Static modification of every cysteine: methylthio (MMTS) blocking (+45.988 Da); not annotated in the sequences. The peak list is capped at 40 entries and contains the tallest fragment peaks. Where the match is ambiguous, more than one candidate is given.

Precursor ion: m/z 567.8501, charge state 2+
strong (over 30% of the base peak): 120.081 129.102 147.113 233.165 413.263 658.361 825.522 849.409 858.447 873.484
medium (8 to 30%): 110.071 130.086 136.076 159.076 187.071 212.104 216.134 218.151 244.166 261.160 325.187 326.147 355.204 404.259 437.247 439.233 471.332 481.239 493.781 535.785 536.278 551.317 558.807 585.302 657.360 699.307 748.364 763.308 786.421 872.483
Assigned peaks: {"147.11": "y1 +K", "471.33": "y4 +PVK", "825.52": "y7 +PEK", "413.26": "y7 2+", "536.28": "b5", "129.10": "y1-H2O", "130.09": "y1-NH3", "404.26": "y7-H2O 2+", "551.32": "internal-PEKPV"}
Likeliest peptide: [-17.0265]-QVVPEKPVKK, good
Mods: cyclisation to pyroglutamate on the N-terminus
Chemical formula: C53H91N13O14
Theoretical neutral mass: 1133.6808 Da
Precursor mass error: +4.2 ppm
Backbone bonds with an ion: 4 of 9
Measured neutral mass: 1133.686 Da

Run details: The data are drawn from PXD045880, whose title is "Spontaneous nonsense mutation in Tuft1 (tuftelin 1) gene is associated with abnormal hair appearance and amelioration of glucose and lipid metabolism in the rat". Organism of origin: Rattus norvegicus. Sample details: strain: BXH6 recombinant inbred; material: liver; genotype: wild type. The protease here was trypsin. MS instrument: Orbitrap Exploris 480 | fragmentation: HCD.